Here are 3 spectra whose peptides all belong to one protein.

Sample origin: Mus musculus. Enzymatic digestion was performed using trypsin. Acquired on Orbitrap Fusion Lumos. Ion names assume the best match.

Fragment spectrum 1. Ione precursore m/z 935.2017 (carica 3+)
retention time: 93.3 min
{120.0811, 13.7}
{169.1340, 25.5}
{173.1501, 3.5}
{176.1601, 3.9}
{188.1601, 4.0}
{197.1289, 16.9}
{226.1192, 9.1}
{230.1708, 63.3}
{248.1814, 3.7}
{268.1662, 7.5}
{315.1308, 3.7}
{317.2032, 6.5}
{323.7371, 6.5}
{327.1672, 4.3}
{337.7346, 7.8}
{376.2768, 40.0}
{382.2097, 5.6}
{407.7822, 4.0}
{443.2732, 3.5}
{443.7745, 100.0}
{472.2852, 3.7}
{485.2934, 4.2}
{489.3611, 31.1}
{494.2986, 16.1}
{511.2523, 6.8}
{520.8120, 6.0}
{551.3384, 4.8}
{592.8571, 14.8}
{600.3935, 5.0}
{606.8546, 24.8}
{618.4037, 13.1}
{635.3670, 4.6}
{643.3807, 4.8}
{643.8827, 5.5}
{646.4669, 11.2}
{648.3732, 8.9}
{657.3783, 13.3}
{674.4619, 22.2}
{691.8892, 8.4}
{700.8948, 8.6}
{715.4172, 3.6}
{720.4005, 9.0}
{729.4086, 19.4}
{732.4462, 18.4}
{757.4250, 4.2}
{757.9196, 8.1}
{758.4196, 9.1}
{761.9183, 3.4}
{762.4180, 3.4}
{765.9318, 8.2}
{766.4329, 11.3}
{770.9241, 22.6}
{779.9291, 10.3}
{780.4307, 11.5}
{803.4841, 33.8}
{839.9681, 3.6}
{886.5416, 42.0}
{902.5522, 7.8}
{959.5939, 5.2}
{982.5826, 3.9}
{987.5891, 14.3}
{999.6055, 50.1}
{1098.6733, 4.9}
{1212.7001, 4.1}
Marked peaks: 120.0811: Imm-F, 169.1340: int VP-CO, 197.1289: int VP, 226.1192: int PQ, 230.1708: whole tag, 268.1662: int PVA, 315.1308: int ANE, 317.2032: b1, 327.1672: int TPQ, 337.7346: b2++, 376.2768: y1, 382.2097: int PVAN, 443.7745: b4++, 485.2934: b5-H2O++, 489.3611: y2, 494.2986: b5++, 511.2523: int PVANE, 600.3935: y3-H2O, 606.8546: b7++, 618.4037: y3, 646.4669: a2, 648.3732: b8-H2O++, 657.3783: b8++, 674.4619: b2, 691.8892: b9-H2O++, 700.8948: b9++, 715.4172: y4-NH3, 720.4005: b10-H2O++, 729.4086: b10++, 732.4462: y4, 770.9241: b11-H2O++, 779.9291: b11++, 780.4307: b11++ isotope, 803.4841: y5, 886.5416: b4, 902.5522: y6, 959.5939: a5, 982.5826: y7-NH3, 987.5891: b5, 999.6055: y7, 1098.6733: y8, 1212.7001: b7
Likeliest peptide: (tmt)-SK(tmt)PDTPQTSGTFVPVANELK(tmt) (99%)

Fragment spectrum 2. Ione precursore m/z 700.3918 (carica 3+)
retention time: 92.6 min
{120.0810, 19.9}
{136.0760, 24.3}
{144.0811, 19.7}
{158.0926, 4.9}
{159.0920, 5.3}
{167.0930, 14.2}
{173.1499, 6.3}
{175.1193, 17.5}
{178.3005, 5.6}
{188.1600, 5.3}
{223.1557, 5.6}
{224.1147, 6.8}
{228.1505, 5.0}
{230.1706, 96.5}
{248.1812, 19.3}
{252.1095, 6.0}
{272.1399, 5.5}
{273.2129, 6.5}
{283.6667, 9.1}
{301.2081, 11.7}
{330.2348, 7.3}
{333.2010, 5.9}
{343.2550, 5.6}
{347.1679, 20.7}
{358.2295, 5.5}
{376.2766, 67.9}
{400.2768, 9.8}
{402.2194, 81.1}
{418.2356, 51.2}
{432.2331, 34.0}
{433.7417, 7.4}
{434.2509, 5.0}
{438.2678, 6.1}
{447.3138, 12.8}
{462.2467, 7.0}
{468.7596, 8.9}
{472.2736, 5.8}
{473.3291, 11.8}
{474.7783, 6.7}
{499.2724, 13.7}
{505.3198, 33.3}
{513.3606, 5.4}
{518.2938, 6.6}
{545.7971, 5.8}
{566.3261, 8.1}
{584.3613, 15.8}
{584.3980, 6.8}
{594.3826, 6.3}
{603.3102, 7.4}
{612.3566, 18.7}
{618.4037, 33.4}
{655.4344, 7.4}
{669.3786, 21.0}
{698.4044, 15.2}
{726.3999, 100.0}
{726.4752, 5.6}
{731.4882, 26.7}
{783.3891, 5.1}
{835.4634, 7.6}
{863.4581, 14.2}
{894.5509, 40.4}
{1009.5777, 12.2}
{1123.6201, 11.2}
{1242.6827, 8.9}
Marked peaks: 136.0760: Imm-Y, 230.1706: whole tag, 252.1095: int GGH, 376.2766: y1, 402.2194: b2, 432.2331: b7++, 462.2467: int PIGGH, 499.2724: b3, 505.3198: y2, 545.7971: b9++, 584.3613: a4, 603.3102: b10++, 612.3566: b4, 618.4037: y3, 669.3786: b5, 698.4044: a6, 726.3999: b6, 731.4882: y4, 835.4634: a7, 863.4581: b7, 894.5509: y5, 1009.5777: y6, 1123.6201: y7
Likeliest peptide: (tmt)-GDPIGGHINN(deam)YLLEK(tmt) (99%)

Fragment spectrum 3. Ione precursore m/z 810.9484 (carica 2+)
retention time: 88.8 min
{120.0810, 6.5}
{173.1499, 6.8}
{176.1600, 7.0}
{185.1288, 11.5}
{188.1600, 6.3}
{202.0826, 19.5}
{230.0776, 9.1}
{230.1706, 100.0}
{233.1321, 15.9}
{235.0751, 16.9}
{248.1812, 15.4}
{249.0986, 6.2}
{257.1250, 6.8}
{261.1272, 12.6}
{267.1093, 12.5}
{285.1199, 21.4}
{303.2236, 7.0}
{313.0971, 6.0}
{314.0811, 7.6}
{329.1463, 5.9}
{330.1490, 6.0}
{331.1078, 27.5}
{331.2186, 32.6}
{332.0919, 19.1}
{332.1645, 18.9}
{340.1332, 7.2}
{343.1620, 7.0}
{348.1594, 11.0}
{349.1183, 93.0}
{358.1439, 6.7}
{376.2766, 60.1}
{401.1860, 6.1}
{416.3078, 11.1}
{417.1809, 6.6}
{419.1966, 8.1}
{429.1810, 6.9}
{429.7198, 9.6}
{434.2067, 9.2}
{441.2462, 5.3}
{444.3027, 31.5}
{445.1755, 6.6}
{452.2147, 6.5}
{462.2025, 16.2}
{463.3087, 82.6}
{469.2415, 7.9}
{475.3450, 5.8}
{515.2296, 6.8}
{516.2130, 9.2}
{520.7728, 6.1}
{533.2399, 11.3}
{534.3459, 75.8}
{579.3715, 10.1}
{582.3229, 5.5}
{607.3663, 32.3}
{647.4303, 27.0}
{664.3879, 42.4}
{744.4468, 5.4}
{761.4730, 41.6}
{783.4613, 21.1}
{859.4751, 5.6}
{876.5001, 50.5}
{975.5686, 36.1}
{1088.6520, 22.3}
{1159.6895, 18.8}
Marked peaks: 185.1288: int IA, 202.0826: b2, 230.0776: int DN, 230.1706: whole tag, 233.1321: int M(ox)I-CO, 235.0751: int SM(ox), 261.1272: int M(ox)I, 285.1199: b3-CH4SO, 329.1463: int VDN, 330.1490: int SM(ox)I-H2O, 331.1078: b3-H2O, 332.0919: b3-NH3, 332.1645: int M(ox)IA, 343.1620: int DNL, 348.1594: int SM(ox)I, 349.1183: b3, 376.2766: y1, 419.1966: int SM(ox)IA, 434.2067: a4, 445.1755: b4-NH3, 462.2025: b4, 463.3087: y2, 469.2415: b5-CH4SO, 515.2296: b5-H2O, 516.2130: b5-NH3, 533.2399: b5, 534.3459: y3, 582.3229: b6-CH4SO, 647.4303: y4, 744.4468: y5-NH3, 761.4730: y5, 859.4751: y6-NH3, 876.5001: y6, 975.5686: y7, 1088.6520: y8, 1159.6895: y9
Likeliest peptide: NSM(ox)IALVDNLASK(tmt) (99%)

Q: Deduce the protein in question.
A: Unconventional myosin-Id (Myo1d, Q5SYD0).

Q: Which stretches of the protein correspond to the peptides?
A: GDPIGGHINNYLLEK (174-188), NSMIALVDNLASK (570-582), SKPDTPQTSGTFVPVANELK (830-849).

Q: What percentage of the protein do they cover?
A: Covered residues: 48/1006 (5%).